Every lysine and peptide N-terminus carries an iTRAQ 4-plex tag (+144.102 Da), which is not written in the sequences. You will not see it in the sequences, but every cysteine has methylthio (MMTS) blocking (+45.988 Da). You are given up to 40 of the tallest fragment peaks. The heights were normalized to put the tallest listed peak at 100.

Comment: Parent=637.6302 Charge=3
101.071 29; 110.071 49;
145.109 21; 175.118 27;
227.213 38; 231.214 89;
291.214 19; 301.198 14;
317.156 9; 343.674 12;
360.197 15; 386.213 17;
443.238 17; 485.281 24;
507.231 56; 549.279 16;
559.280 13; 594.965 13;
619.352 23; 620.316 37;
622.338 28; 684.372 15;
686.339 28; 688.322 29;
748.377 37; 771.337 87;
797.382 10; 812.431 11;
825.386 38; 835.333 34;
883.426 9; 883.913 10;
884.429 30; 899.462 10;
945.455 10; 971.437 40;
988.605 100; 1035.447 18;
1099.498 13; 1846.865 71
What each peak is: 175.12 y1 | 549.28 y4 | 686.34 y5 | 343.67 y5^2 | 835.33 y6 | 1035.45 y8 | 360.20 b2 | 507.23 b3 | 620.32 b4 | 748.38 b5 | 386.21 y3-CH4SO | 485.28 y4-CH4SO | 622.34 y5-CH4SO | 771.34 y6-CH4SO | 443.24 b3-CH4SO | 684.37 b5-CH4SO | 812.43 b6-CH4SO | 899.46 b7-CH4SO | 945.46 b7-H2O | 101.07 imm Q | 110.07 imm H | 145.11 cleaved tag
Putative IDs: {"SQM[+15.9949]LQQSICHVM[+15.9949]QR": "very high, 99%"}
Share of listed intensity explained: 51% | Measured neutral mass: 1909.869 Da
Likely also present: GDLEEHVPKPYLAR, charge 3, m/z 638.02; its peaks: 317.16 b2 | 559.28 b4 | 619.35 y5 | 688.32 b5 | 825.39 b6 | 988.61 y7

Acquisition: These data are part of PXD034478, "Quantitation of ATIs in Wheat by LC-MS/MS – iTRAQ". Species in the dataset: Triticum aestivum and Triticum turgidum subsp. durum. Sample conditions: material: wholemeal flour (grain); extract: total extractable protein (50% 1-propanol, Tris-HCl, DTT), tryptic peptides; itraq mix: control cultivar (114, 116) and ATI-silenced line (115, 117). The protein sample was treated with trypsin for digestion. Mass spectrometer used: Q Exactive HF.